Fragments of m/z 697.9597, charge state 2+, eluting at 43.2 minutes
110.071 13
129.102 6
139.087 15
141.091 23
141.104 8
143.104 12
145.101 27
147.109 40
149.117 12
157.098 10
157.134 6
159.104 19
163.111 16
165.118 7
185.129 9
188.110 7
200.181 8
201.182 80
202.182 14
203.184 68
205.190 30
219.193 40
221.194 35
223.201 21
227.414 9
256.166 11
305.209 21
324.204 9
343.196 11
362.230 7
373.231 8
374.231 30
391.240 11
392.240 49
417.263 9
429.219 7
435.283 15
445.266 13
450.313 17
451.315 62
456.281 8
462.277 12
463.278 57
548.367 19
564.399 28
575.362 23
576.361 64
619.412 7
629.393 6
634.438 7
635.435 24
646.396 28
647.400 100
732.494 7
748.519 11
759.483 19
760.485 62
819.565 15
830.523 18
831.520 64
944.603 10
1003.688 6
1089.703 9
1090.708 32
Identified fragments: 451.315 [y1 +K[+304.2054]]; 564.399 [y2 +I]; 635.435 [y3 +A]; 748.519 [y4 +L]; 819.565 [y5 +A]; 1003.688 [y7 +AL]; 392.240 [b1 +[+304.2054]-S]; 463.278 [b2 +A]; 576.361 [b3 +L]; 647.400 [b4 +A]; 760.485 [b5 +L]; 831.520 [b6 +A]; 944.603 [b7 +I]; 445.266 [b2-H2O]; 629.393 [b4-H2O]; 435.283 [a2]; 548.367 [a3]; 157.134 [int. AL-CO]; 185.129 [int. AL]; 256.166 [int. ALA]; 305.209 [tag ion]
Rank 1: [+304.2054]-SALALAIK[+304.2054]
Probability correct: 0.99
Mods: an iTRAQ 8-plex tag on the N-terminus and an iTRAQ 8-plex tag on K8
Molecular formula: C50[13C]14H115N15[15N]2O16
Calculated mass: 1393.9118 Da
Error: -5.0 ppm
Share of listed intensity explained: 45%
Cleavages seen: 7 of 7
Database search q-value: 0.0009
Protein match: Proteasome subunit alpha type (PSMA4, A0A452EAB1)
Taxon: Capra hircus
Measured neutral mass: 1393.905 Da
Residues the ladder does not order: none

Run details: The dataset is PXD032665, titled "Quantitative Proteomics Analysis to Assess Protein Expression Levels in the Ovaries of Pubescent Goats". In terms of species, the sample is from Capra hircus. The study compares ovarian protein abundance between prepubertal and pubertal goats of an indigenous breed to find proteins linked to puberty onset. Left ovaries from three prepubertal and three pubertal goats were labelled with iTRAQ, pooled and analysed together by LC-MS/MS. Conditions of this sample: strain: Anhui white goat; material: ovary; itraq mix: prepubertal and pubertal ovaries. Proteolysis: trypsin. What were the spectra measured on? Q Exactive HF.